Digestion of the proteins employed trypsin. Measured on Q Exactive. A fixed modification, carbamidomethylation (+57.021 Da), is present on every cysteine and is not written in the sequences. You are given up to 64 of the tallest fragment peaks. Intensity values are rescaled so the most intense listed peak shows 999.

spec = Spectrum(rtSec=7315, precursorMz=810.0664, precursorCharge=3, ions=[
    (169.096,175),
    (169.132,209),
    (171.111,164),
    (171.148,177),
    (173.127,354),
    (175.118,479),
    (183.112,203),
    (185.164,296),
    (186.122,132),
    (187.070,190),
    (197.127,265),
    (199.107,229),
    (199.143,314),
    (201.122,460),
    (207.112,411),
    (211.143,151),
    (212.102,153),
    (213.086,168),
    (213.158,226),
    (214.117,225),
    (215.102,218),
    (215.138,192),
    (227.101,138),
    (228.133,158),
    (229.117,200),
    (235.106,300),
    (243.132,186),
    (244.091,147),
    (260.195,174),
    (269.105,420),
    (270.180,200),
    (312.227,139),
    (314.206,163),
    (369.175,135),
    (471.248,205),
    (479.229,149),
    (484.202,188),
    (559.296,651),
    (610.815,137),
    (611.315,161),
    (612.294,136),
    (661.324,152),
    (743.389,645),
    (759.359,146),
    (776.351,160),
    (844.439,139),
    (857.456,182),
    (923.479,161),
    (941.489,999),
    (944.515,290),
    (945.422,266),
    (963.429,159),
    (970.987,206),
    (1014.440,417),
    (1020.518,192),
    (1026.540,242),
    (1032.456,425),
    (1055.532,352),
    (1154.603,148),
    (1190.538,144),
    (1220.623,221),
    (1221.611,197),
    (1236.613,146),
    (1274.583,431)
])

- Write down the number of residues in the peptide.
  Residues: 21.

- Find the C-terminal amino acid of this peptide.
  Lysine, K.

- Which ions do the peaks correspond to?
  260.195	y2 +IK
743.389	y6
844.439	y7 +T
941.489	y8 +P
471.248	y8^2+
1055.532	y9 +N
1154.603	y10 +V
269.105	b2 +MH
612.294	b5 +PVF
759.359	b6 +F
945.422	b8 +GE
1032.456	b9 +S
1274.583	b11 +IE
923.479	y8-H2O
1014.440	b9-H2O
484.202	internal-PEQE

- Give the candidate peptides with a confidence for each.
  1. MHPVFFGESIEVNPTPEQEIK, 0.99

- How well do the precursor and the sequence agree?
  Taking 810.0666 as the calculated m/z, the error equals -0.3 ppm.